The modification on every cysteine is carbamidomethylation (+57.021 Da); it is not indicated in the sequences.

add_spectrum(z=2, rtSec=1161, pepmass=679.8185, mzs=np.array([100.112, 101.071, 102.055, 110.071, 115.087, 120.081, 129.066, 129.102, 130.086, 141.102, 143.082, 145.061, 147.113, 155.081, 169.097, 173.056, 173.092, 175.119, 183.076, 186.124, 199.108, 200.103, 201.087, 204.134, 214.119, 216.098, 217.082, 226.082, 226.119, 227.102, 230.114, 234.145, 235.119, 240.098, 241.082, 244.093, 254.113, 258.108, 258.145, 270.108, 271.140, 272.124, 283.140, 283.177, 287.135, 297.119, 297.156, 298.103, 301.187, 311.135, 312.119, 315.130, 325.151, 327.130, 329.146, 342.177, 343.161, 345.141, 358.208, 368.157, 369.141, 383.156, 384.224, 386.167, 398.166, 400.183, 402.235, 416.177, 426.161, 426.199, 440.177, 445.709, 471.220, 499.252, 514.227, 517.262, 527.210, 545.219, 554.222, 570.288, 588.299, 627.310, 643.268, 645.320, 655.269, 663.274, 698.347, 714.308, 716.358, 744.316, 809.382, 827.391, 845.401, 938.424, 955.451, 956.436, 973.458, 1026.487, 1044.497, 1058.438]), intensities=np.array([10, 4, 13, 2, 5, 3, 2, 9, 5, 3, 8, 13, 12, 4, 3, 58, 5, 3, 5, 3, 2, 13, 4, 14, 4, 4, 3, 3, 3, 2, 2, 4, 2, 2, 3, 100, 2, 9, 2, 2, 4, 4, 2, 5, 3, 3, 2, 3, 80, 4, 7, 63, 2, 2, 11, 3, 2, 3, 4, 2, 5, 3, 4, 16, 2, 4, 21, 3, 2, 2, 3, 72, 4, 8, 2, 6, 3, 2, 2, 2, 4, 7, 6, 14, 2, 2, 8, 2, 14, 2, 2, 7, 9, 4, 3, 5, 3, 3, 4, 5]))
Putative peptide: (+43.01)-EAAAQEAGADTPGK - 99%
Mods: carbamylation on the N-terminus; Elemental formula: C54H87N17O24; Theoretical neutral mass: 1357.6110 Da; Bond coverage: 13 of 13; Protein: Formin-like protein 1 (FMNL1, O95466); Location: 1010-1023; Organism: Homo sapiens
Peak labels: 101.071 imm. Q, 102.055 imm. E, 115.087 internal-AA-CO, 129.066 internal-AG, 129.102 y1-H2O, 130.086 y1-NH3, 143.082 internal-AA, 145.061 a1, 147.113 y1, 155.081 internal-PG, 173.056 b1, 173.092 internal-EA-CO, 183.076 internal-EA-H2O, 186.124 y2-H2O, 199.108 internal-TP, 200.103 internal-AQ, 201.087 internal-EA, 204.134 y2, 214.119 internal-AAA, 216.098 a2, 217.082 internal-DT, 226.082 b2-H2O, 230.114 internal-QE-CO, 240.098 internal-QE-H2O, 244.093 b2, 258.108 internal-QE, 271.140 internal-AAQ, 283.177 y3-H2O, 287.135 a3, 297.119 b3-H2O, 301.187 y3, 311.135 internal-AQE-H2O, 315.130 b3, 329.146 internal-AQE, 342.177 internal-AAAQ, 345.141 internal-GADT, 368.157 b4-H2O, 384.224 y4-H2O, 386.167 b4, 400.183 internal-AAQE, 402.235 y4, 499.252 y5-H2O, 514.227 b5, 517.262 y5, 570.288 y6-H2O, 588.299 y6, 627.310 y7-H2O, 643.268 b6, 645.320 y7, 698.347 y8-H2O, 714.308 b7, 716.358 y8, 827.391 y9-H2O, 845.401 y9, 955.451 y10-H2O, 956.436 y10-NH3, 973.458 y10, 1026.487 y11-H2O, 1044.497 y11, 1058.438 b11

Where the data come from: Sample origin: Homo sapiens. Experimental condition: clinical group: histologically normal; time: adult; material: CD4+ T cells; extract: basic reversed-phase peptide fractionation; method: basic reversed-phase fractionation, LTQ Orbitrap Velos; fraction: 13. Protease: trypsin. Fragmented using HCD.